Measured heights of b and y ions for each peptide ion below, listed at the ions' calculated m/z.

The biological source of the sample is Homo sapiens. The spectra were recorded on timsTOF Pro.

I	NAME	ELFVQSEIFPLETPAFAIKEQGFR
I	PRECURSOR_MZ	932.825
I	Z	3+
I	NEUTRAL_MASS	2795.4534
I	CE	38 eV
Ion m/z|Rel. Int.|label
243.134|800|b2
390.202|503|b3
489.271|632|b4
507.267|297|y4
617.329|793|b5
682.870|852|y12^2
704.361|529|b6
764.405|174|y6
833.404|239|b7
852.459|1000|y15^2
877.489|445|y7
925.994|452|y16^2
946.488|58|b8
982.536|297|y17^2
1047.057|471|y18^2
1090.573|529|y19^2
1093.556|239|b9
1154.602|606|y20^2
1204.136|445|y21^2
1703.911|316|y15
//

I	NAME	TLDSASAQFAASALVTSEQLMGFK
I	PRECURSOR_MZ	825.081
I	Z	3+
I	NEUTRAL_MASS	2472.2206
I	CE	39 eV
Ion m/z|Rel. Int.|label
351.203|414|y3
488.235|797|b5
595.327|398|y5
723.386|250|y6
852.428|734|y7
921.431|234|b9
939.460|367|y8
992.468|383|b10
1040.508|1000|y9
1063.505|562|b11
1139.577|242|y10
1252.661|594|y11
1481.767|336|y14
//

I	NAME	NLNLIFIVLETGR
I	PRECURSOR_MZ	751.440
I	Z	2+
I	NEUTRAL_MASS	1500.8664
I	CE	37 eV
Ion m/z|Rel. Int.|label
228.134|533|b2
333.188|342|y3
342.177|307|b3
455.261|1000|b4
462.231|453|y4
568.345|333|b5
575.315|147|y5
674.383|378|y6
715.414|338|b6
787.467|489|y7
828.498|218|b7
927.566|204|b8
934.536|573|y8
1047.620|204|y9
1160.704|196|y10
1274.747|267|y11
//

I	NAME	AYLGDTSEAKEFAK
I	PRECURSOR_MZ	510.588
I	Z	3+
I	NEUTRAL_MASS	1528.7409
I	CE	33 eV
Ion m/z|Rel. Int.|label
365.218|981|y3
455.237|1000|y8^2
494.261|821|y4
591.786|887|y11^2
693.393|670|y6
708.320|434|b7
822.436|887|y7
909.468|302|y8
1125.542|821|y10
1182.564|717|y11
//

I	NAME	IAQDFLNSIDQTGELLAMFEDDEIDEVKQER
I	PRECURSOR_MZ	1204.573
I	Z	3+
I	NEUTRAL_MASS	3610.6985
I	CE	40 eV
Ion m/z|Rel. Int.|label
313.187|824|b3
428.214|555|b4
573.293|849|y9^2
575.282|580|b5
688.366|697|b6
788.426|597|y6
802.409|513|b7
826.376|672|y13^2
891.896|1000|y14^2
927.415|874|y15^2
1133.531|731|y19^2
1362.139|462|y23^2
1462.677|529|y25^2
1532.723|462|b14
1592.753|428|y27^2
//

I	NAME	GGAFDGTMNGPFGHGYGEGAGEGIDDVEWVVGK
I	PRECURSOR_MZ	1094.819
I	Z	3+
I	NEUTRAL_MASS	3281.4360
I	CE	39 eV
Ion m/z|Rel. Int.|label
204.134|1000|y2
333.156|655|b4
448.183|672|b5
737.292|672|b8
851.335|517|b9
908.357|759|b10
940.886|517|b20^2
1046.515|776|y9
1062.429|689|b23^2
1216.561|733|y24^2
1216.621|672|y11
//